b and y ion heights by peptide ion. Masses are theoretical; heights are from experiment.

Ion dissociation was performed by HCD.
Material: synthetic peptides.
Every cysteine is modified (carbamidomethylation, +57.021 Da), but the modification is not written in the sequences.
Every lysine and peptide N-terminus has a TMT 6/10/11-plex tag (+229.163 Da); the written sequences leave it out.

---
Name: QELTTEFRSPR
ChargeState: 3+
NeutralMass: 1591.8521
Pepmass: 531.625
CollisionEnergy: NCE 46
mzs: [120.081, 175.119, 258.156, 272.172, 331.690, 358.229, 359.204, 446.735, 487.271, 497.259, 515.305, 553.801, 600.355, 618.323, 661.351, 662.373, 701.403, 709.878, 791.416, 802.451, 892.464, 931.493, 993.511, 1078.562, 1106.595, 1235.638]
intensities: [0.290, 0.430, 0.020, 0.200, 0.320, 0.450, 0.210, 0.020, 1.000, 0.020, 0.010, 0.050, 0.270, 0.050, 0.040, 0.030, 0.110, 0.020, 0.020, 0.040, 0.030, 0.040, 0.020, 0.010, 0.020, 0.010]
ann: ["immonium F", "y1", "y4++", "y2", "y5++", "b1", "y3", "y7++", "b2", "y8++", "y4", "y9++", "b3", "y10++", "b9++", "y5", "b4", "b10++", "y6", "b5", "y7", "b6", "y8", "b7", "y9", "y10"]

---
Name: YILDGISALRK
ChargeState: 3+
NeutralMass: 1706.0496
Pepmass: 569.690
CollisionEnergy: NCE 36
mzs: [266.692, 323.234, 358.753, 376.276, 393.234, 402.269, 487.321, 506.318, 544.835, 601.377, 619.402, 657.919, 666.398, 734.429, 791.450, 803.530, 904.534, 973.636, 991.566, 1062.603, 1088.662, 1201.747]
intensities: [0.010, 0.020, 0.030, 0.180, 0.170, 0.020, 1.000, 0.140, 0.040, 0.100, 0.070, 0.150, 0.040, 0.310, 0.190, 0.020, 0.040, 0.030, 0.020, 0.020, 0.030, 0.020]
ann: ["y2++", "y3++", "y4++", "y1", "b1", "y5++", "y7++", "b2", "y8++", "y9++", "b3", "y10++", "b10++", "b4", "b5", "y5", "b6", "y7", "b7", "b8", "y8", "y9"]

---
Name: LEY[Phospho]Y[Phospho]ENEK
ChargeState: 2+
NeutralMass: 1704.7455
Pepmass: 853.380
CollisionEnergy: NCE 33
mzs: [343.254, 376.276, 472.297, 505.318, 619.361, 715.327, 748.404, 958.356, 991.434, 1087.399, 1201.442, 1234.463, 1330.484]
intensities: [0.720, 1.000, 0.680, 0.360, 0.290, 0.190, 0.120, 0.080, 0.130, 0.190, 0.150, 0.210, 0.260]
ann: ["b1", "y1", "b2", "y2", "y3", "b3", "y4", "b4", "y5", "b5", "b6", "y6", "b7"]

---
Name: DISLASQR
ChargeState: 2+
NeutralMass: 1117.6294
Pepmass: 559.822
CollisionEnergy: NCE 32
mzs: [175.119, 303.178, 345.197, 390.210, 458.281, 461.247, 545.313, 574.331, 658.397, 661.363, 729.434, 774.447, 816.466, 944.525]
intensities: [0.960, 0.070, 0.770, 0.080, 0.310, 0.130, 0.540, 0.130, 0.730, 0.410, 1.000, 0.780, 0.450, 0.290]
ann: ["y1", "y2", "b1", "y3", "b2", "y4", "b3", "y5", "b4", "y6", "b5", "y7", "b6", "b7"]

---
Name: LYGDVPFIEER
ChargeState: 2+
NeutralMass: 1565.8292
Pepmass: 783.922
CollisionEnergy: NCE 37
mzs: [175.119, 304.162, 343.254, 433.204, 506.318, 546.288, 563.339, 678.366, 693.357, 777.434, 790.409, 874.487, 889.478, 1004.505, 1021.556, 1061.526, 1134.640, 1224.589, 1263.682, 1392.725]
intensities: [0.460, 0.520, 0.460, 0.040, 0.140, 0.040, 0.050, 1.000, 0.030, 0.540, 0.270, 0.050, 0.710, 0.040, 0.210, 0.140, 0.050, 0.270, 0.060, 0.060]
ann: ["y1", "y2", "b1", "y3", "b2", "y4", "b3", "b4", "y5", "b5", "y6", "b6", "y7", "y8", "b7", "y9", "b8", "y10", "b9", "b10"]

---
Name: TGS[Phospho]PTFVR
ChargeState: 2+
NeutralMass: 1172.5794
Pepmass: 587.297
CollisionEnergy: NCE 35
mzs: [175.119, 274.187, 331.218, 388.239, 421.256, 522.303, 555.238, 619.356, 999.475]
intensities: [0.380, 0.120, 0.070, 0.080, 0.110, 0.010, 0.050, 1.000, 0.030]
ann: ["y1", "y2", "b1", "b2", "y3", "y4", "b3", "y5", "b7"]

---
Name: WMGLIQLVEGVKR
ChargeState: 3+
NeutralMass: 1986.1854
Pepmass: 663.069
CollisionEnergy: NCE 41
mzs: [175.119, 344.737, 416.250, 547.290, 604.311, 635.906, 688.467, 717.396, 720.959, 786.479, 817.509, 830.480, 958.538, 1029.662, 1071.622, 1157.720, 1270.804]
intensities: [0.745, 0.471, 0.412, 0.255, 0.588, 0.177, 0.235, 1.000, 0.216, 0.392, 0.353, 0.353, 0.569, 0.294, 0.196, 0.333, 0.137]
ann: ["y1", "y4++", "b1", "b2", "b3", "y9++", "y4", "b4", "y11++", "y12++", "y5", "b5", "b6", "y7", "b7", "y8", "y9"]

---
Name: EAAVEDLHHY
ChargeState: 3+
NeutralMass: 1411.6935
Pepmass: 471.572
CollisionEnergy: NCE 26
mzs: [182.081, 285.145, 319.140, 342.659, 359.213, 407.180, 430.250, 456.199, 456.714, 501.287, 547.788, 569.283, 600.355, 616.317, 684.310, 729.398, 813.353, 844.425, 912.421, 957.509]
intensities: [0.030, 0.030, 0.140, 0.030, 0.040, 0.030, 0.220, 0.100, 0.030, 1.000, 0.020, 0.070, 0.350, 0.020, 0.170, 0.040, 0.200, 0.080, 0.020, 0.020]
ann: ["y1", "y4++", "y2", "y5++", "b1", "y6++", "b2", "y3", "y7++", "b3", "b8++", "y4", "b4", "b9++", "y5", "b5", "y6", "b6", "y7", "b7"]

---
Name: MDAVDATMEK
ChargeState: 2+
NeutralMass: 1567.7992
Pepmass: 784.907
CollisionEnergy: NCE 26
mzs: [361.211, 376.276, 476.238, 505.318, 547.275, 636.359, 646.343, 737.406, 761.370, 808.444, 832.407, 923.471, 933.455, 1022.539, 1064.495, 1093.576, 1193.538, 1208.603]
intensities: [0.240, 0.370, 0.720, 0.150, 0.220, 0.120, 0.280, 0.180, 1.000, 0.870, 0.160, 0.350, 0.130, 0.170, 0.080, 0.550, 0.220, 0.250]
ann: ["b1", "y1", "b2", "y2", "b3", "y3", "b4", "y4", "b5", "y5", "b6", "y6", "b7", "y7", "b8", "y8", "b9", "y9"]

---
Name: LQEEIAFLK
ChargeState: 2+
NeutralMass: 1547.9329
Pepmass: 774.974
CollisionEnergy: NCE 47
mzs: [343.254, 376.276, 471.313, 489.360, 600.355, 636.428, 707.465, 729.398, 820.549, 842.482, 913.519, 949.592, 1060.588]
intensities: [1.000, 0.730, 0.630, 0.290, 0.600, 0.170, 0.180, 0.930, 0.030, 0.280, 0.170, 0.020, 0.040]
ann: ["b1", "y1", "b2", "y2", "b3", "y3", "y4", "b4", "y5", "b5", "b6", "y6", "b7"]